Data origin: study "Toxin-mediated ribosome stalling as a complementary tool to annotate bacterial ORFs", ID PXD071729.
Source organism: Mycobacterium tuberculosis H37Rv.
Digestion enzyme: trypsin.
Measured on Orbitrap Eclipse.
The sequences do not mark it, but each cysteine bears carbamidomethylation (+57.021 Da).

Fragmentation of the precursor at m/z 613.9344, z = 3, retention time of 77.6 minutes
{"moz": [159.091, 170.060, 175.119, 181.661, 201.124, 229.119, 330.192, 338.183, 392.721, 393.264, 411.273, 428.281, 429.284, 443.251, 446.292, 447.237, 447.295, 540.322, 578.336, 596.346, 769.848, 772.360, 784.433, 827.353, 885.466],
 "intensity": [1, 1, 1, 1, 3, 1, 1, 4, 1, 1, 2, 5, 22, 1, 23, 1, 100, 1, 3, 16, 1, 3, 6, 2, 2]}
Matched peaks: 175.12 (y(1)), 338.18 (y(2)), 769.85 (y(13)++), 827.35 (y(14)++), 159.09 (W immonium)
Suggested sequence: WDAGCRPDFANPDYR
Conf.: 90%
PTMs: only the fixed ones
Theoretical neutral mass: 1838.7795 Da
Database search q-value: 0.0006
Protein: Conserved protein (Rv0925c, I6Y946)
Species: Mycobacterium tuberculosis
Order not shown by the fragments: A3-D13